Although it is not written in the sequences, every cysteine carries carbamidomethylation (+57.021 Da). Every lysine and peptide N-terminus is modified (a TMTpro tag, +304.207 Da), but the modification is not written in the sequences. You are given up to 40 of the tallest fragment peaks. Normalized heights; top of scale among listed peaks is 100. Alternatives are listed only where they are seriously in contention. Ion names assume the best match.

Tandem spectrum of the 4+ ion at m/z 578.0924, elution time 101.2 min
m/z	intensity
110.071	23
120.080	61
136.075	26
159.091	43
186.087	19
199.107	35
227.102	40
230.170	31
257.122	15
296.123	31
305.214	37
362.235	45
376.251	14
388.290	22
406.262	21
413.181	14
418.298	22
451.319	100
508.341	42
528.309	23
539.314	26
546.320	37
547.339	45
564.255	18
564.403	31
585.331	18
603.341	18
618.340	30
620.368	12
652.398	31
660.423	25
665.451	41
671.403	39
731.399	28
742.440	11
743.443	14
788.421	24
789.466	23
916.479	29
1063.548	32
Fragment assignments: F immonium = 120.08, GQ internal = 186.09, QQ internal = 257.12, intact tag = 305.21, b1 = 362.24, y1 = 451.32, b3-H2O = 528.31, b3 = 546.32, y2 = 564.40, b4-H2O = 585.33, b4 = 603.34, y3 = 665.45, b5 = 731.40, b6 = 788.42, b7 = 916.48, b8 = 1063.55
Candidate sequences:
  GPSGQGQFLIQQVTLK, 0.99
Mods: only the fixed ones | Error: +0.2 ppm | Share of listed intensity explained: 47% | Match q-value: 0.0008 | From protein: Mannosyl-oligosaccharide glucosidase (Mogs, Q80UM7) | Position in protein: 309-324 | Species: Mus musculus | Order not fixed by the main ion series: P2-S3, L9-V13

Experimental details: The sample was sourced from Mus musculus. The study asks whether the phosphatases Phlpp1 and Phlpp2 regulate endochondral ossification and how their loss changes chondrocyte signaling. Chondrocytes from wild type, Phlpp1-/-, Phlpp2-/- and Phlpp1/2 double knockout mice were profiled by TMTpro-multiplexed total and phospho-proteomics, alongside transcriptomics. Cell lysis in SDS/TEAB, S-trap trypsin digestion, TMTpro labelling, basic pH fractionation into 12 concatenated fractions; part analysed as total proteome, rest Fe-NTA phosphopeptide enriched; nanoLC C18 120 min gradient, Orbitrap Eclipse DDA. Sample details: material: chondrocytes; extract: total protein (unenriched); fraction: 03. Proteins were digested with trypsin.